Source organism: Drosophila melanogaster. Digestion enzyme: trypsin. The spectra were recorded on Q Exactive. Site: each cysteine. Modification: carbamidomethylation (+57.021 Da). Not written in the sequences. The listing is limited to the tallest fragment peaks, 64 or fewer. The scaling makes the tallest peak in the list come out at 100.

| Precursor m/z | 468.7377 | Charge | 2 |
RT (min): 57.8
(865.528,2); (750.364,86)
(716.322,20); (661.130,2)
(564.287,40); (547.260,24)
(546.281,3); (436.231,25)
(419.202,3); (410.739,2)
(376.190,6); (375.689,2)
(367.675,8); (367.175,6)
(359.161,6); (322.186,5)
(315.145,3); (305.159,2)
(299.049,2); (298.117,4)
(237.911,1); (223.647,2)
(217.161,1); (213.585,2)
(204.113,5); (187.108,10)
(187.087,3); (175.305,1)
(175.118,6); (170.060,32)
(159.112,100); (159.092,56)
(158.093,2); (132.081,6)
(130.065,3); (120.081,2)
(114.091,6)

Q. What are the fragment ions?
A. 120.081 F immonium | 158.093 y(1)-NH3 | 159.092 W immonium | 159.112 a(2) | 175.118 y(1) | 187.108 b(2) | 305.159 y(2)-NH3 | 315.145 WQ internal | 322.186 y(2) | 367.175 y(5)-NH3++ | 375.689 y(5)++ | 419.202 y(3)-NH3 | 436.231 y(3) | 546.281 y(4)-H2O | 547.260 y(4)-NH3 | 564.287 y(4) | 750.364 y(5)

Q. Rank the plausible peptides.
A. SVWQNFR
Conf.: very strong

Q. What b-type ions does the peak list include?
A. b2.